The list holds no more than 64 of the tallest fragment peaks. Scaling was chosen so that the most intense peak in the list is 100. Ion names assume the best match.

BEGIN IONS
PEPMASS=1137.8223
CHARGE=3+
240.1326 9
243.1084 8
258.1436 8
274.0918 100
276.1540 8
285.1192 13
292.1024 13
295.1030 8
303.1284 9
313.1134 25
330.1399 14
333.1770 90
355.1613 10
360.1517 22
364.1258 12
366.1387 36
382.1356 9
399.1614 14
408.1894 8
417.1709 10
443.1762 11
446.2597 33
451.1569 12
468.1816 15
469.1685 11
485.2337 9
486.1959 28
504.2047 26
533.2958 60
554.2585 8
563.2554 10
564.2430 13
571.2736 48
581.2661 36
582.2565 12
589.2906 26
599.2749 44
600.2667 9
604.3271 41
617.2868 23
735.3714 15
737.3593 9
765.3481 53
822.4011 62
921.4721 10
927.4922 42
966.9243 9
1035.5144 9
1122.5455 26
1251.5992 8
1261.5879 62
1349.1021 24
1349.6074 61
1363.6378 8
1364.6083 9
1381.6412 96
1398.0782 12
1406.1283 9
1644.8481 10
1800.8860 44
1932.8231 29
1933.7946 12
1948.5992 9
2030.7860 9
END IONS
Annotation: 276.1540: y2 | 333.1770: y3 | 446.2597: y4 | 533.2958: y5 | 604.3271: y6 | 735.3714: y7 | 822.4011: y8 | 921.4721: y9 | 1035.5144: y10 | 1122.5455: y11 | 1251.5992: y12 | 1933.7946: y17 | 2030.7860: y18 | 1398.0782: y25^2 | 303.1284: b3 | 360.1517: b4 | 417.1709: b5 | 504.2047: b6 | 617.2868: b7 | 1381.6412: b14 | 258.1436: y2-H2O | 1932.8231: y18-H3PO4 | 966.9243: y18-H3PO4^2 | 1349.1021: y25-H3PO4^2 | 285.1192: b3-H2O | 399.1614: b5-H2O | 486.1959: b6-H2O | 599.2749: b7-H2O | 600.2667: b7-NH3 | 1363.6378: b14-H2O | 1364.6083: b14-NH3 | 589.2906: a7 | 243.1084: int QGG | 330.1399: int SQGG | 355.1613: int PQE | 443.1762: int PSEE | 571.2736: int PSEEK | 1349.6074: y25-H3PO4^2 isotope
Call: SSQGGSLPSEEKGHPQEES[Phospho]EESNVSMASLGEK 90%
Modified residues: phosphorylation on S19
Elemental formula: C134H216N39O61PS
Calculated mass: 3410.4457 Da
Precursor mass error: -0.2 ppm
Explained intensity: 62%
Backbone bonds with an ion: 18 of 31
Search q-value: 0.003
Protein's organism: Homo sapiens
Precursor neutral mass: 3410.445 Da
Order taken from the database: S1-Q3, P8-H14, Q16-E20, E31-K32

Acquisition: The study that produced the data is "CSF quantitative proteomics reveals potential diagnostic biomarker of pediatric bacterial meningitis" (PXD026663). The sample was taken from Homo sapiens. Experimental condition: material: cerebrospinal fluid. Digestion: trypsin. Spectrometer: Q Exactive. These are deconvoluted peaks, so an ion of higher charge, the precursor included, can appear at its 1+ m/z.